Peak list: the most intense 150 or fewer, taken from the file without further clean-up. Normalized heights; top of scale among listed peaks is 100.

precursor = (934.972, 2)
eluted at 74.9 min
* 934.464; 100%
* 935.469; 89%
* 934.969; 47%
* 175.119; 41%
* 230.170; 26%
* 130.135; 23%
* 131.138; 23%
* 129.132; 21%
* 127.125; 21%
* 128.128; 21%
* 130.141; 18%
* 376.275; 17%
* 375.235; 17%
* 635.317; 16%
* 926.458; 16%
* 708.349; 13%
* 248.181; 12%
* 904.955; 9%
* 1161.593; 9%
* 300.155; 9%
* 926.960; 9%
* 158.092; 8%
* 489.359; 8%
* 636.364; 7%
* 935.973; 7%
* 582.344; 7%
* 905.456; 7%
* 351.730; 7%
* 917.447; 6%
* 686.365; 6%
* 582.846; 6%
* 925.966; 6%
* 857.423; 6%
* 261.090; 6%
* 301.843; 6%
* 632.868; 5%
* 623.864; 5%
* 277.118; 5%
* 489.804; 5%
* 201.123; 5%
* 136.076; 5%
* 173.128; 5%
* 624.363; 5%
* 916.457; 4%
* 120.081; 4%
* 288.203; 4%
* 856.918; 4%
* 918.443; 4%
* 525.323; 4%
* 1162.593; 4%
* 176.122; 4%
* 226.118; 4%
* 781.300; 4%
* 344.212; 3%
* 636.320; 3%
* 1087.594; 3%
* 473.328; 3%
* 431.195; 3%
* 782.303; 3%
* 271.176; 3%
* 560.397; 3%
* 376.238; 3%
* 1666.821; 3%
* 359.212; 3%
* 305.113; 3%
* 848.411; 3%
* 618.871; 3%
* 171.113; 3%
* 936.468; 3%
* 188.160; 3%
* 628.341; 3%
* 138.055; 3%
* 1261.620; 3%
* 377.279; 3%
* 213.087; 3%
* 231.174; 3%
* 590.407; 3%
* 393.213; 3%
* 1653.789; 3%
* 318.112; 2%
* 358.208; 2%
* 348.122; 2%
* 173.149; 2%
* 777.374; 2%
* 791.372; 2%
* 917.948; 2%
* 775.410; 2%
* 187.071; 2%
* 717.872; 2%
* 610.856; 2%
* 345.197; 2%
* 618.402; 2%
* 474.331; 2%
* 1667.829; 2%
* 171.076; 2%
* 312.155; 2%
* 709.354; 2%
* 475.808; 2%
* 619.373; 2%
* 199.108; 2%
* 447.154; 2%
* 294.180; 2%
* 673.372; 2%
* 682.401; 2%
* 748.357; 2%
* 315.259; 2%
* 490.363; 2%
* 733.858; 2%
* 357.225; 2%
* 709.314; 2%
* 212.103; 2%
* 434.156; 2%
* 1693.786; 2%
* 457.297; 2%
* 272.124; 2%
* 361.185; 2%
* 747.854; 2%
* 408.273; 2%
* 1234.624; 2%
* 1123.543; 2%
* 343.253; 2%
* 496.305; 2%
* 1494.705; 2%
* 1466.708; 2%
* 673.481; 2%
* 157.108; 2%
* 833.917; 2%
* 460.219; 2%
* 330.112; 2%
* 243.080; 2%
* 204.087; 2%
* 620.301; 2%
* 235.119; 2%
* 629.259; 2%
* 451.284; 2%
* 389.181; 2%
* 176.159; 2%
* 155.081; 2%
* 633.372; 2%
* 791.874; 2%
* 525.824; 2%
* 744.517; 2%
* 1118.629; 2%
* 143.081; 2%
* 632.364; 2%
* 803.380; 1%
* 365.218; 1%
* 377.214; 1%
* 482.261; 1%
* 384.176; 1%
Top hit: (+229.16)-NLNDLNLGEMESLR with a sodium ion in place of a proton (+21.982 Da); the site is not settled (strong, 90%)
Annotation:
175.119 y1
288.203 y2
375.235 y3
635.317 y5
1161.593 y10
344.212 b1
457.297 b2
708.349 b4
1234.624 b9
1494.705 b11
157.108 y1-H2O
158.092 y1-NH3
271.176 y2-NH3
357.225 y3-H2O
358.208 y3-NH3
916.457 y8-H2O
917.447 y8-NH3
1466.708 a11
925.966 precursor-H2O++
926.458 precursor-NH3++
934.969 precursor++
300.155 LGE internal
318.112 GEM internal
330.112 MES-H2O internal
348.122 MES internal
431.195 LGEM internal
447.154 GEME internal
230.170 tag ion
127.125 reporter ion
128.128 reporter ion
129.132 reporter ion
130.135 reporter ion
130.141 reporter ion
131.138 reporter ion
176.122 y1 M+1
231.174 tag ion M+1
376.238 y3 M+1
636.320 y5 M+1
709.354 b4 M+1
918.443 y8-NH3 M+1
926.960 precursor-NH3++ M+1
935.469 precursor++ M+1
935.973 precursor++ M+2
936.468 precursor++ M+3
1162.593 y10 M+1

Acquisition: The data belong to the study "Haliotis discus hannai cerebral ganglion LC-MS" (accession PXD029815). Sample origin: Haliotis discus hannai. Sample details: run type: fraction series; material: cerebral ganglion; time of day: 00:00 (group D) and 12:00 (group L) mixed in TMT set. Enzymatic digestion was performed using trypsin. MS2 spectra: HCD, acquired on LTQ FT.